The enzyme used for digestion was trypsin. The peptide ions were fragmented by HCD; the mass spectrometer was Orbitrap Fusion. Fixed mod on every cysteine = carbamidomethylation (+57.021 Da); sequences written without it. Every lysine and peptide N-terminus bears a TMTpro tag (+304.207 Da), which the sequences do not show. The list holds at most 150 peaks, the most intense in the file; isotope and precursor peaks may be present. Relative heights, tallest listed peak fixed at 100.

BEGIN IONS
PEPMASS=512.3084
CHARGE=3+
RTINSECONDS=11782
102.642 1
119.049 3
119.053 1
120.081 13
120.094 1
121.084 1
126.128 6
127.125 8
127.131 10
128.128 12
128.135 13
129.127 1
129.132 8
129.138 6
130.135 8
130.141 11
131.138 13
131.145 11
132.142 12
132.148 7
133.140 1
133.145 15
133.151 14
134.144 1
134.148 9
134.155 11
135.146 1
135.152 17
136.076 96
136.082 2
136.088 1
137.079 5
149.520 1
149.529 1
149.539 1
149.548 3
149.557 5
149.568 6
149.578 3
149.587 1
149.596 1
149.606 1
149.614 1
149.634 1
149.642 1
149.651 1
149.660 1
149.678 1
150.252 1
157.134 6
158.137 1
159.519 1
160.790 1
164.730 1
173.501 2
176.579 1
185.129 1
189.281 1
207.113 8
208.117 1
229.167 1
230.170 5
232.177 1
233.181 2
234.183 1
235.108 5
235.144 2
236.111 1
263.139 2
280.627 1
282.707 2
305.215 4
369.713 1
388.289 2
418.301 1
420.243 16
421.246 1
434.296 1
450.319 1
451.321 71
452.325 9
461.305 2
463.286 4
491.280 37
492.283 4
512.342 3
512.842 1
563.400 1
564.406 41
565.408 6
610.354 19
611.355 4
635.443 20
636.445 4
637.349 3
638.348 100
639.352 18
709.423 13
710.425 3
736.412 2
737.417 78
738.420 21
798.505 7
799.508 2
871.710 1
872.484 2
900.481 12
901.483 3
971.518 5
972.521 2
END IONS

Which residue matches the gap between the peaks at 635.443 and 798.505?
A difference of 163.062 is observed; it matches tyrosine (Y), residue mass 163.063.

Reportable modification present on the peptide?
No, nothing to report.

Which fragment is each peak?
b3 638.348
immonium Y 136.076
b4 737.417
y1 451.321
y2 564.406
b2 491.280
b4 13C 738.420
y3 635.443
a3 610.354
b3 13C 639.352
reporter 135.152
b1 420.243
reporter 133.145
reporter 133.151
reporter 128.135
immonium F 120.081
reporter 131.138
a4 709.423
reporter 128.128
reporter 132.142
b5 900.481
reporter 134.155
reporter 130.141
reporter 131.145
reporter 127.131
reporter 134.148
y1 13C 452.325
reporter 129.132
internal-YA-CO 207.113
reporter 130.135
reporter 127.125
reporter 132.148
y4 798.505
internal-AI-CO 157.134
y2 13C 565.408
reporter 126.128
reporter 129.138
b6 971.518
internal-YA 235.108
immonium Y 13C 137.079
intact tag 305.215
y3 13C 636.445
a2 463.286
b2 13C 492.283
a3 13C 611.355
a4 13C 710.425
b5 13C 901.483
internal-VY-CO 235.144
a5 872.484
b6 13C 972.521
y4 13C 799.508
y2 2+ 282.707
internal-VY 263.139
internal-YA-CO 13C 208.117
b1 13C 421.246
immonium F 13C 121.084
y1-NH3 434.296
internal-YA 13C 236.111
internal-AI 185.129
reporter 133.140
reporter 134.144
internal-AI-CO 13C 158.137
reporter 135.146
reporter 129.127

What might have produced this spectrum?
DAFVYAIK (confident)

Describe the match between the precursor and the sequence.
Calculated m/z 512.3090 implies an error of -1.2 ppm.